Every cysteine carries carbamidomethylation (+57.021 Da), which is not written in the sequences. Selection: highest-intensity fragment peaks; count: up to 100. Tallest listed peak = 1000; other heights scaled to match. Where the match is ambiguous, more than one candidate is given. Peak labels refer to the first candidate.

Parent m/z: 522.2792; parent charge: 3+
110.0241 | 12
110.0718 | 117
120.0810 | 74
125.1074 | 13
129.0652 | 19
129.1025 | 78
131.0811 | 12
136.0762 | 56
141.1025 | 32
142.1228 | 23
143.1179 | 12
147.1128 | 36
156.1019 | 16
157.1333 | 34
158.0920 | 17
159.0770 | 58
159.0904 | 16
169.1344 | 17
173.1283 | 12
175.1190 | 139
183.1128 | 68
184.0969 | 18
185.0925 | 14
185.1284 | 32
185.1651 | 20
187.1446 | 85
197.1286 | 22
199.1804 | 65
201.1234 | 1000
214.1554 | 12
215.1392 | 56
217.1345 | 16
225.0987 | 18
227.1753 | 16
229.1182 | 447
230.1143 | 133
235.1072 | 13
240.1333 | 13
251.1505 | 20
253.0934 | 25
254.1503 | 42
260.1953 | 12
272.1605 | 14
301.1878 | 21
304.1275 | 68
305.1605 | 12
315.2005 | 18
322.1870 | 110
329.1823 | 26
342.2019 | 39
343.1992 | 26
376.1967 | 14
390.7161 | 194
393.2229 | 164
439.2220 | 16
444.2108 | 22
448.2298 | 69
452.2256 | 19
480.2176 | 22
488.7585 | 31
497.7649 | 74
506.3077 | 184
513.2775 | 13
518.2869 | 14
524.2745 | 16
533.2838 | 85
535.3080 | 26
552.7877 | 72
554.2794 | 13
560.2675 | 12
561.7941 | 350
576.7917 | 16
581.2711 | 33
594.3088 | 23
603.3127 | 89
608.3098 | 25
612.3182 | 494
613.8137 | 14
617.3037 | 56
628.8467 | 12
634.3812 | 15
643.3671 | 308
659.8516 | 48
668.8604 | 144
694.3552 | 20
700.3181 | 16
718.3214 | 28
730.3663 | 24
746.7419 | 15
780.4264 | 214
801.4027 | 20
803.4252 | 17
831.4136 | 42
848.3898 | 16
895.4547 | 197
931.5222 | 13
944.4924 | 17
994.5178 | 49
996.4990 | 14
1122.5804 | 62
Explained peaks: 175.1190 [y1], 322.1870 [y2], 393.2229 [y3], 506.3077 [y4], 643.3671 [y5], 780.4264 [y6], 390.7161 [y6++], 895.4547 [y7], 448.2298 [y7++], 994.5178 [y8], 497.7649 [y8++], 533.2838 [y9++], 1122.5804 [y10], 561.7941 [y10++], 612.3182 [y11++], 668.8604 [y12++], 229.1182 [b2], 342.2019 [b3], 158.0920 [y1-NH3], 305.1605 [y2-NH3], 376.1967 [y3-NH3], 439.2220 [y7-H2O++], 488.7585 [y8-H2O++], 524.2745 [y9-H2O++], 552.7877 [y10-H2O++], 603.3127 [y11-H2O++], 659.8516 [y12-H2O++], 201.1234 [a2], 129.0652 [internal-GA], 131.0811 [internal-TG-CO], 157.1333 [internal-IA-CO], 159.0770 [internal-TG], 185.1284 [internal-IA], 187.1446 [internal-LT-CO], 197.1286 [internal-LT-H2O], 199.1804 [internal-LL-CO], 215.1392 [internal-LT], 225.0987 [internal-DH-CO], 227.1753 [internal-LL], 230.1143 [internal-TGA], 251.1505 [internal-HI], 253.0934 [internal-DH], 254.1503 [internal-LTG-H2O], 272.1605 [internal-LTG], 329.1823 [internal-TGAV], 343.1992 [internal-LTGA], 110.0718 [imm. H], 120.0810 [imm. F]
Putative peptide: DLLTGAVDHHIAFR [high, 99%]
PTMs: none
Chemical formula: C70H109N21O20
Theoretical neutral mass: 1563.8158 Da
Intensity explained: 82%
Bonds covered: 12 of 13
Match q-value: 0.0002
Precursor neutral mass: 1563.816 Da

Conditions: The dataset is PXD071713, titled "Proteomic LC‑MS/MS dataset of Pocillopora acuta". organism=Pocillopora acuta. The sample: material: whole larvae (pool of 10); time: stage 4 settler. Proteins were digested with trypsin. How were the spectra acquired? On Q Exactive HF, using HCD.